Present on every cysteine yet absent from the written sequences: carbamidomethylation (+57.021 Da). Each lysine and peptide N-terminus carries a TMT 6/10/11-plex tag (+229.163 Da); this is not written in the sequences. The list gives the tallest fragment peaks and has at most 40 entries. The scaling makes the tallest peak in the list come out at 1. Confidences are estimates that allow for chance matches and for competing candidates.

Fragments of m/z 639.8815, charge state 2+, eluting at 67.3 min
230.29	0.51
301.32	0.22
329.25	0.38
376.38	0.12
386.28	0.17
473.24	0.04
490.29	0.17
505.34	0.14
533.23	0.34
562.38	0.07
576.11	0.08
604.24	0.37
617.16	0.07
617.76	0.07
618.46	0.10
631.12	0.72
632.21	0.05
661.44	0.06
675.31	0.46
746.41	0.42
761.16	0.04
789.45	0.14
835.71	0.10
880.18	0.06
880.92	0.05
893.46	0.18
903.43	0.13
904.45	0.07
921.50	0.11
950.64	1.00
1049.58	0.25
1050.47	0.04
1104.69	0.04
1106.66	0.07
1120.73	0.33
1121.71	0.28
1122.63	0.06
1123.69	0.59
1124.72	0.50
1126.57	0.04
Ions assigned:
ion	m/z
y1+	376.38
y2+	490.29
y3+	618.46
y4+	675.31
y5+	746.41
y6+	893.46
y7+	950.64
b1+	329.25
b2+	386.28
b3+	533.23
b4+	604.24
b5+	661.44
b6+	789.45
b7+	903.43
y2-NH3+	473.24
a1+	301.32
a3+	505.34
parent-H2O++	631.12
b7+ 13C	904.45
Matches:
#1 VGFAGQNK (almost certain)
Modifications: only the fixed ones | Mass error: -1.0 ppm | Explained intensity: 61% | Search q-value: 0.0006 | Taxon: Paratrimastix pyriformis

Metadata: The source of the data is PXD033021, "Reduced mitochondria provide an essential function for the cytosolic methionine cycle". Material from Paratrimastix pyriformis was analysed. Recorded for this sample: material: cells; tmt channels: differential centrifugation subcellular fractions (LOPIT). Digest: trypsin. These are CID spectra acquired on Orbitrap Fusion. Fragments were measured at unit resolution, so match them within 0.5 m/z.